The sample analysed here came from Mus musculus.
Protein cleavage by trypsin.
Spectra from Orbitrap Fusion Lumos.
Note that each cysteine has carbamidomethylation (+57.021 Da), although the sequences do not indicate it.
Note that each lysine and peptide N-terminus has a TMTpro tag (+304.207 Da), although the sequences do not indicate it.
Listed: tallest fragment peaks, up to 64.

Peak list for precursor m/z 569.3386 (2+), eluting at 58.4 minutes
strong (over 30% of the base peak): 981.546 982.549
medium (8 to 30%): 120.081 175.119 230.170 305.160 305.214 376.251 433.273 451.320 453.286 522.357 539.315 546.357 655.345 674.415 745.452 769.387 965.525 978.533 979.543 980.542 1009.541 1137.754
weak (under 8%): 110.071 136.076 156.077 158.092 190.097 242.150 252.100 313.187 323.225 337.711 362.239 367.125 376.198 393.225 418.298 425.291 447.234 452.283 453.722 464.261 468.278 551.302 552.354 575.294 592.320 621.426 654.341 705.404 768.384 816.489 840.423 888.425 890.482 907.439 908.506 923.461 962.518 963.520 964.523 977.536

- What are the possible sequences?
  QIQAAFR 0.99

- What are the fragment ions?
  120.081 immonium F | 158.092 y1-17 | 175.119 y1 | 305.160 y2-17 | 305.214 intact tag | 376.198 y3-17 | 393.225 y3 | 433.273 b1 | 447.234 y4-17 | 464.261 y4 | 546.357 b2 | 575.294 y5-17 | 592.320 y5 | 674.415 b3 | 705.404 y6 | 745.452 b4 | 816.489 b5

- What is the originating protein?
  Small ribosomal subunit protein uS2 (Rpsa, P14206), residues 111 to 117.

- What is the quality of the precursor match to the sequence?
  The calculated value is m/z 569.3386, and the resulting error is 0.0 ppm.

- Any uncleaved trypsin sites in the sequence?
  There are none.

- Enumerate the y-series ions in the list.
  y1, y3, y4, y5 and y6.